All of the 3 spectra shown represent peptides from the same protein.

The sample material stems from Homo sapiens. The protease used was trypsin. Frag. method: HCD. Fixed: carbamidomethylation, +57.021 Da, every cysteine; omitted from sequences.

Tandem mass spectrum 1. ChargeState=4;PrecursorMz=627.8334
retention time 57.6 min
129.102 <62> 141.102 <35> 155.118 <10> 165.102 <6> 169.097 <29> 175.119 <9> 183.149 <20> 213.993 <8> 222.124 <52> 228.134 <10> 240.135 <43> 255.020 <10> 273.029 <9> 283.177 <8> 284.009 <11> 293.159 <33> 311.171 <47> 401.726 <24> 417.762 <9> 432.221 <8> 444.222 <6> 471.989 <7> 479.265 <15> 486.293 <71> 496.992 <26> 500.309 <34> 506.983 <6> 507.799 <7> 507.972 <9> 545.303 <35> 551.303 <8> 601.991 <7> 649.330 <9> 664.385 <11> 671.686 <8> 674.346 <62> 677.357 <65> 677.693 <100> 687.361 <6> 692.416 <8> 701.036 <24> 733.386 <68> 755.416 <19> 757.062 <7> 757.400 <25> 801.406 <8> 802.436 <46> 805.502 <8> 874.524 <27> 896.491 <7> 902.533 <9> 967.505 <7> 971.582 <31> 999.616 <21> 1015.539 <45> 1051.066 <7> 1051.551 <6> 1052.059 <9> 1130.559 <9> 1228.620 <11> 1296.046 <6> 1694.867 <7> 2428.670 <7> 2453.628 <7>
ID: (pyro)-QKAPAPELDRFEELVKEIQER
Assignment confidence: confident, 99%
Fragment annotation:
ion	m/z
internal AP-CO	141.102
internal AP	169.097
y1	175.119
b2-H2O	222.124
b2	240.135
a3	283.177
b3-H2O	293.159
b3	311.171
y6++	401.726
y3	432.221
b5	479.265
y8++	507.799
y4	545.303
y14+++	601.991
y5	674.346
y16+++	677.357
y16+++ isotope	677.693
y17+++	701.036
y18+++	733.386
y19+++	757.062
b8-NH3	801.406
y6	802.436
y16++	1015.539

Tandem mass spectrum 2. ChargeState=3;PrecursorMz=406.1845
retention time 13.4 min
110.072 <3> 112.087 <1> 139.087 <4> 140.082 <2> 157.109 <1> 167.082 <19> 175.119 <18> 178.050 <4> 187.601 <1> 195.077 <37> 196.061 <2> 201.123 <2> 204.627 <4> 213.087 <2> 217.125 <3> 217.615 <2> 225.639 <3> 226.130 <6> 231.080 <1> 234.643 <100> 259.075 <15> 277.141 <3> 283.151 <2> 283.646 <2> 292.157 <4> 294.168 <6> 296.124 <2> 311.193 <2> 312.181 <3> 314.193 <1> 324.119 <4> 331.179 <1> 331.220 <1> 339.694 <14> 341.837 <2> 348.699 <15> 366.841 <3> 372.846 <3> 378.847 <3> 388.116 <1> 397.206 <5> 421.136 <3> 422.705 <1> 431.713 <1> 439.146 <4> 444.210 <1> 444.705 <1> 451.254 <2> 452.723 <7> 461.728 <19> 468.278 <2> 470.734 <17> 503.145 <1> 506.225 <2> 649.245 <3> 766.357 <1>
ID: EM(ox)EDIDHRR
Assignment confidence: confident, 99%
Fragment annotation:
ion	m/z
immonium H	110.072
immonium R-NH3	112.087
y1-H2O	157.109
y1	175.119
b2-CH4SO	213.087
y3-NH3++	226.130
y3++	234.643
b2-H2O	259.075
y4-H2O++	283.151
y4-NH3++	283.646
y4++	292.157
internal HR	294.168
y2-NH3	314.193
y2	331.220
y5-H2O++	339.694
y5++	348.699
b3-H2O	388.116
y6-H2O++	397.206
y3-NH3	451.254
y7-H2O++	461.728
y3	468.278
y7++	470.734
b4-H2O	503.145

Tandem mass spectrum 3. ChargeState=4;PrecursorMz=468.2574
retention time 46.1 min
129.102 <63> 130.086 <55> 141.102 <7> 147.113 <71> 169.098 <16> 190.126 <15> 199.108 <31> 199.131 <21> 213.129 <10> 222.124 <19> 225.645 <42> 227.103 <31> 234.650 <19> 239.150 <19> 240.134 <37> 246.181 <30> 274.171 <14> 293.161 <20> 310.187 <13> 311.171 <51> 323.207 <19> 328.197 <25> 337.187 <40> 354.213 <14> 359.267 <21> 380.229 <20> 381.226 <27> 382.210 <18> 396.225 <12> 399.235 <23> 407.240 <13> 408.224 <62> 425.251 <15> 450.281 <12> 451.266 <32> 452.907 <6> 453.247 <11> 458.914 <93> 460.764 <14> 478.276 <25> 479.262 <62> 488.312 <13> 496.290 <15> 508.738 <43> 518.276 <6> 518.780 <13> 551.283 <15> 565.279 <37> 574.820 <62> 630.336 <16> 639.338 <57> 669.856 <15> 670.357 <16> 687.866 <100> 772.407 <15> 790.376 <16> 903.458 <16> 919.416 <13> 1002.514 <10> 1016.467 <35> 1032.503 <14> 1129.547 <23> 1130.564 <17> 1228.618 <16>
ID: QKAPAPELDRFEELVK
Assignment confidence: confident, 99%
Fragment annotation:
ion	m/z
y1-H2O	129.102
y1-NH3	130.086
internal AP-CO	141.102
y1	147.113
internal AP	169.098
internal PE-CO	199.108
b4++	213.129
internal PE	227.103
b2-H2O	239.150
b2-NH3	240.134
y2	246.181
b3-H2O	310.187
b3-NH3	311.171
b3	328.197
internal APAP	337.187
y3	359.267
b4-H2O	407.240
b4-NH3	408.224
b4	425.251
y11+++	458.914
y7++	460.764
b5-H2O	478.276
b5-NH3	479.262
y4	488.312
b5	496.290
y8++	518.276
y9++	574.820
y10-H2O++	630.336
y10++	639.338
y11++	687.866

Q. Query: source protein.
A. UPF0193 protein EVG1 (C22orf23, Q9BZE7).

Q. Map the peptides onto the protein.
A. QKAPAPELDRFEELVK (148-163), QKAPAPELDRFEELVKEIQER (148-168), EMEDIDHRR (198-206).

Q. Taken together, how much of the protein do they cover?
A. The sequence coverage is 30 of 217 residues, equal to 14%.